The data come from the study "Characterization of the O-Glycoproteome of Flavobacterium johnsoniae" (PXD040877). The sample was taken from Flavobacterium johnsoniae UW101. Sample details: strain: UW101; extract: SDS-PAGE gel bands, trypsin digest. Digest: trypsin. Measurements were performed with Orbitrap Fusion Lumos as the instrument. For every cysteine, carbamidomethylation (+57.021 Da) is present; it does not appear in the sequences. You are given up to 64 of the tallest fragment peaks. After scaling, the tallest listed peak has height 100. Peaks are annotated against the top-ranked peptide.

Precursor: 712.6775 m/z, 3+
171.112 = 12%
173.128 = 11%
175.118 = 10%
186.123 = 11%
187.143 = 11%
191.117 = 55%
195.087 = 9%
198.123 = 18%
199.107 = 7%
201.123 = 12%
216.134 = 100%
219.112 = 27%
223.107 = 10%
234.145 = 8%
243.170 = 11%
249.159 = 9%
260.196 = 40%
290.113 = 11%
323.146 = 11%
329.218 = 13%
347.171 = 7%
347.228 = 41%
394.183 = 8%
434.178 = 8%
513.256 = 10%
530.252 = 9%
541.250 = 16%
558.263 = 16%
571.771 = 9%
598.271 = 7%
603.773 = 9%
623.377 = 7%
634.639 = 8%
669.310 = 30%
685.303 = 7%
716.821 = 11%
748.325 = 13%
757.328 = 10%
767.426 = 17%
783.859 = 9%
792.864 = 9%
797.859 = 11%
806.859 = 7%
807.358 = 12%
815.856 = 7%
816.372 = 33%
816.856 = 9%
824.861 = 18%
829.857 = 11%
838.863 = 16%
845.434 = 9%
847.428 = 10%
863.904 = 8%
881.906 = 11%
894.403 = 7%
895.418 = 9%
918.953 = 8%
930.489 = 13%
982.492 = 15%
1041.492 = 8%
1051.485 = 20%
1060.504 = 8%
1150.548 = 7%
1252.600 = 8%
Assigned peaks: 173.13 is int(IS-CO), 191.12 is a(2), 195.09 is int(GH), 198.12 is int(SK-H2O), 201.12 is int(IS), 216.13 is int(SK), 219.11 is b(2), 243.17 is y(2)-NH3, 260.20 is y(2), 323.15 is int(QGH), 329.22 is y(3)-H2O, 347.17 is b(3), 347.23 is y(3), 394.18 is int(AQGH), 513.26 is a(5), 530.25 is b(9)++, 541.25 is b(5), 603.77 is b(10)++, 623.38 is y(5), 669.31 is b(6), 685.30 is b(11)++, 748.33 is b(13)-H2O++, 757.33 is b(13)++, 767.43 is y(7), 816.37 is b(7), 829.86 is b(14)-H2O++, 838.86 is b(14)++, 930.49 is y(8), 1041.49 is b(9)-H2O, 1060.50 is y(9)-NH3
Proposed peptides:
- FAQGHQFKDM[Oxidation]YGSYISKL, 99%
Chemical formula: C98H142N24O28S
Calculated monoisotopic mass: 2135.0146 Da
Protein: Mg-chelatase subunit ChlI-like protein (Fjoh_4336, A5FBS5)
Precursor neutral mass: 2135.011 Da